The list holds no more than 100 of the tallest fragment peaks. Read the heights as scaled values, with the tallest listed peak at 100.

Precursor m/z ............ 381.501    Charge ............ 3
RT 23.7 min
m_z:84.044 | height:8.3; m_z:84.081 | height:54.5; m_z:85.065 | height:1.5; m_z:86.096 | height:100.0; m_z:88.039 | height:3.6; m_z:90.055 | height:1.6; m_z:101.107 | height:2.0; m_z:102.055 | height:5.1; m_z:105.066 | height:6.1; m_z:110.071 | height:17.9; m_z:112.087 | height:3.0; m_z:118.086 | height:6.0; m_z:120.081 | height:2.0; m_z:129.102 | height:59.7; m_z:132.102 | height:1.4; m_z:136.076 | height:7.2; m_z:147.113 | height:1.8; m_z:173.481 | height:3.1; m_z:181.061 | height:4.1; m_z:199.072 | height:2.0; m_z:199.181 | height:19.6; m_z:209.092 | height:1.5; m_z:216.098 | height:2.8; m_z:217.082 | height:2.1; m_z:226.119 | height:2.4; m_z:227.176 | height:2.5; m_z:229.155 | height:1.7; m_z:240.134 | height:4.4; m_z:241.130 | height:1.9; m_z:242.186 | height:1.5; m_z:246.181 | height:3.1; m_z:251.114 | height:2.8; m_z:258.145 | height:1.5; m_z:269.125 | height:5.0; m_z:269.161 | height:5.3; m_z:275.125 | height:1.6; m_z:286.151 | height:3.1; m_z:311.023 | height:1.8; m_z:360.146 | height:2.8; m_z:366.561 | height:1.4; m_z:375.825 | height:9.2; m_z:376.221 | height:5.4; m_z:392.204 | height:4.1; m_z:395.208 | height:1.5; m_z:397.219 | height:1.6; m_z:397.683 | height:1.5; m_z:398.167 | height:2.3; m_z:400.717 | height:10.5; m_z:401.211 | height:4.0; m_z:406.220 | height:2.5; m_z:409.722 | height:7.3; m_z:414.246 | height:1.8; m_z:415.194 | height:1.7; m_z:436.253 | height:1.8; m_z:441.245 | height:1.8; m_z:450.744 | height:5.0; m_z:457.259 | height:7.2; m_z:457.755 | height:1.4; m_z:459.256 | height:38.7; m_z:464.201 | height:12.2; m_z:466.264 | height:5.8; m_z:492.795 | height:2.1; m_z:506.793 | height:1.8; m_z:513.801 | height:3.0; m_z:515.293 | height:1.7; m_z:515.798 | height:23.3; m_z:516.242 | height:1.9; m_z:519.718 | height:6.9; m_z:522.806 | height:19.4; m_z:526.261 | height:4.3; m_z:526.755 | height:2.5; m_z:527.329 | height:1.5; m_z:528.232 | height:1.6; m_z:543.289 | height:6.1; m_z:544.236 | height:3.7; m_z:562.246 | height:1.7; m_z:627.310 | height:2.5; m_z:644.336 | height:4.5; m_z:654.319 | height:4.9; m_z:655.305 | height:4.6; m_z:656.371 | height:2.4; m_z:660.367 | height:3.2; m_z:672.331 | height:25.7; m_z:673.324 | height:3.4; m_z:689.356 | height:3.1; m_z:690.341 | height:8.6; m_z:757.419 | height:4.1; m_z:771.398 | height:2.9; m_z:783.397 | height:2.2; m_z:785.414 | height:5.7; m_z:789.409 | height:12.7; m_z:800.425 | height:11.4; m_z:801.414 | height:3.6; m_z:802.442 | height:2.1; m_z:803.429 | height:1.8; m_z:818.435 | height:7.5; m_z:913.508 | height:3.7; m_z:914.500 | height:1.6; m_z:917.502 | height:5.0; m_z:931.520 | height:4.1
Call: SQDENYHHL
Certainty: almost certain
Not ruled out: none
Matched intensity: 27% | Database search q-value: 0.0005 | Source protein: E3 ubiquitin-protein ligase RNF38 (RNF38, Q9H0F5) | Order not fixed by the main ion series: D3-Y6
Annotation: y1+ 132.102; y2+ 269.161; y3+ 406.220; y7++ 464.201; y8++ 528.232; b2+ 216.098; y6-H2O++ 397.683; y8-NH3++ 519.718; b2-NH3+ 199.072; parent-NH3+++ 375.825; Imm-E-H2O 84.044; Imm-L/I 86.096; Imm-D 88.039; Imm-E 102.055; Imm-H 110.071; Imm-Y 136.076

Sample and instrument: The origin of the sample is Homo sapiens. Sample details: run type: fraction series; strain: SK-N-MC expressing HLA-A*02:01; material: cells; health: Ewing sarcoma; treatment: interferon gamma; dose: 100 IU/mL; time: 24 h; extract: HLA class I peptides (bb7.2 immunoprecipitation); fraction: 1. The peptides were analyzed without enzymatic digestion. The mass spectrometer used was Orbitrap Fusion, with HCD as the fragmentation method.